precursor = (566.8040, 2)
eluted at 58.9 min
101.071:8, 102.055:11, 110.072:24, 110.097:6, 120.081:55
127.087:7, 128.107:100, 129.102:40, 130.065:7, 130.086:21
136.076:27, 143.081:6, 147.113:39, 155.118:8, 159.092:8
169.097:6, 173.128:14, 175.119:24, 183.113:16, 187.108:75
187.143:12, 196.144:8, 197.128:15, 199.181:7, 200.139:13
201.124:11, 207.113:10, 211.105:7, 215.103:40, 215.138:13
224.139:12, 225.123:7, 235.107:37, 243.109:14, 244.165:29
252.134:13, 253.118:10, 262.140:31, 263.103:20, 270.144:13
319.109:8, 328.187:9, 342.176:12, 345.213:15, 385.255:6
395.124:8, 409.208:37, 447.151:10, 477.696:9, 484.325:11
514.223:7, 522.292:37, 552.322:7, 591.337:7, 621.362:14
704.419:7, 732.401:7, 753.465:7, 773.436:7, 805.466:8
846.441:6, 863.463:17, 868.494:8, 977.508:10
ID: (+42.01)-LNNQVLFDK
Probability: 0.85
Alternative assignments: nothing close
Monoisotopic mass: 1131.5924 Da | Precursor error: +0.9 ppm | Measured neutral mass: 1131.593 Da
Ion assignments: imm. Q = 101.071, imm. F = 120.081, a1 = 128.107, y1-H2O = 129.102, y1-NH3 = 130.086, y1 = 147.113, b2-H2O = 252.134, b2-NH3 = 253.118, y2 = 262.140, b2 = 270.144, int NQV = 342.176, y3 = 409.208, y4 = 522.292, y5 = 621.362, y7-NH3 = 846.441, y7 = 863.463, y8 = 977.508

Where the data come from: Organism of origin: Drosophila melanogaster. Enzymatic digestion was performed using trypsin. Acquired on Q Exactive with HCD.